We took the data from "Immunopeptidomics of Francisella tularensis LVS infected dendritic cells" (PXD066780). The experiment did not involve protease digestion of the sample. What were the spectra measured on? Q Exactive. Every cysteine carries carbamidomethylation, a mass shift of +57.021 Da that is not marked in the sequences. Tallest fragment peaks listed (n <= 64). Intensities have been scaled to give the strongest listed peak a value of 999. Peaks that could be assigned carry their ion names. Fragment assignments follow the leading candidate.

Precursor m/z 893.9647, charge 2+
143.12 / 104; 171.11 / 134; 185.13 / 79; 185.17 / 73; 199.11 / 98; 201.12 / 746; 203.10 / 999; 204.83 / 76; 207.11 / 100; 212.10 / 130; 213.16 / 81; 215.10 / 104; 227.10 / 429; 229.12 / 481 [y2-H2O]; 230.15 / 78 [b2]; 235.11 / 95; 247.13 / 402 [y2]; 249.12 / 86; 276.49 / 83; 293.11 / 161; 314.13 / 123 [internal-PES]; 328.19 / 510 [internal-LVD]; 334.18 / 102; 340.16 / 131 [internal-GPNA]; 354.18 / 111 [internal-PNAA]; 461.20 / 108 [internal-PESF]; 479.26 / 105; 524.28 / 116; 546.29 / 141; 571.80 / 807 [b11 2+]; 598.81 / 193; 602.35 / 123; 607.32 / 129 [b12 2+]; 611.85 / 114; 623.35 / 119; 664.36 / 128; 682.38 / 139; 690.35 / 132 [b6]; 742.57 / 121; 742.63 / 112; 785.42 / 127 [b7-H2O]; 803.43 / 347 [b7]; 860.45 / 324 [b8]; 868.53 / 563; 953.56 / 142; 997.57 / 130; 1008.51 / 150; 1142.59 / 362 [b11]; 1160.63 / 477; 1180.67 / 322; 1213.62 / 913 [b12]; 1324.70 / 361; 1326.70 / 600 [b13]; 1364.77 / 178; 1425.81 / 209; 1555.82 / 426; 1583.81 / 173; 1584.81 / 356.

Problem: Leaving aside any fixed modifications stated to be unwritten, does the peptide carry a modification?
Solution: No, nothing to report.

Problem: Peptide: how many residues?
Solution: The peptide has 17 residues.

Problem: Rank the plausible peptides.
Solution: KTPESFLGPNAALVDLD
Posterior probability: 0.99

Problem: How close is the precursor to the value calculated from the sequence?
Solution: Since the calculated m/z is 893.9647, the error works out to 0.0 ppm.

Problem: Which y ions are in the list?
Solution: y2.

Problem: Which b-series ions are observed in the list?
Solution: b2, b6, b7, b8, b11, b12 and b13.

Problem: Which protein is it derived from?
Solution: Epsin-1 (Epn1, Q80VP1, Mus musculus), residues 468 to 484.